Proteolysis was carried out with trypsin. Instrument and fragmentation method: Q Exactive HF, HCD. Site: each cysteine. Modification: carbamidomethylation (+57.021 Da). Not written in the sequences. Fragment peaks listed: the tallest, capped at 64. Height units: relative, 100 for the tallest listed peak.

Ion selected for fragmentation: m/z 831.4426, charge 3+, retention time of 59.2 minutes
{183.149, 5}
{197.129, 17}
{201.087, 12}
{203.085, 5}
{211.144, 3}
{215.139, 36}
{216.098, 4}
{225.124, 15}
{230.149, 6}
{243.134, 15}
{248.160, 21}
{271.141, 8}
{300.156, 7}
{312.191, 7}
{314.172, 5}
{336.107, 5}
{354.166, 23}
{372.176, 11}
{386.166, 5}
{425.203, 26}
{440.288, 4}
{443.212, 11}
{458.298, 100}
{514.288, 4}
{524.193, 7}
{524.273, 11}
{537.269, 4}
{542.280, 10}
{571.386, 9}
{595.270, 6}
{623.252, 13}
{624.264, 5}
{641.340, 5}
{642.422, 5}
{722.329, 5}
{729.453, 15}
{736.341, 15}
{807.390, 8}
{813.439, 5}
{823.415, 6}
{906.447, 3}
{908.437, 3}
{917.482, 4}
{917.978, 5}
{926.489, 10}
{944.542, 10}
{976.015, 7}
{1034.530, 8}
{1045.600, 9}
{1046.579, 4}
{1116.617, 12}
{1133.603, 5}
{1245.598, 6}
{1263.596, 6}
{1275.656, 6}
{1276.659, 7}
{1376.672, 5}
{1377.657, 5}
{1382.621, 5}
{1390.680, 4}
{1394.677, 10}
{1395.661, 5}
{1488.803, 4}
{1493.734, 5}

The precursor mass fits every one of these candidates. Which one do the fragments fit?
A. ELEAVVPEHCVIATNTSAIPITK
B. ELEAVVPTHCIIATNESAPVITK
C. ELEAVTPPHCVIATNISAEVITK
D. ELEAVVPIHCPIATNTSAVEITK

Answer: A
Matched b and y ions stand at 19 for A, 8 for B, 6 for C and 8 for D.

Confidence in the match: confident
Fragment annotation:
| m/z | ion |
|---|---|
| 183.149 | internal IP-CO |
| 197.129 | internal VP |
| 201.087 | internal EA |
| 211.144 | internal IP |
| 215.139 | a2 |
| 216.098 | internal TN |
| 225.124 | b2-H2O |
| 230.149 | y2-H2O |
| 243.134 | b2 |
| 248.160 | y2 |
| 300.156 | internal EAV |
| 312.191 | internal PIT |
| 314.172 | internal LEA |
| 354.166 | b3-H2O |
| 372.176 | b3 |
| 425.203 | b4-H2O |
| 440.288 | y4-H2O |
| 443.212 | b4 |
| 458.298 | y4 |
| 514.288 | y10-H2O++ |
| 524.193 | internal PEHC |
| 524.273 | b5-H2O |
| 542.280 | b5 |
| 571.386 | y5 |
| 641.340 | b6 |
| 642.422 | y6 |
| 729.453 | y7 |
| 736.341 | internal PEHCVI |
| 813.439 | y15++ |
| 917.482 | y17-H2O++ |
| 917.978 | y17-NH3++ |
| 926.489 | y17++ |
| 944.542 | y9 |
| 976.015 | y18++ |
| 1045.600 | y10 |
| 1116.617 | y11 |
| 1245.598 | b11-H2O |
| 1263.596 | b11 |
| 1376.672 | b12 |
| 1488.803 | y14 |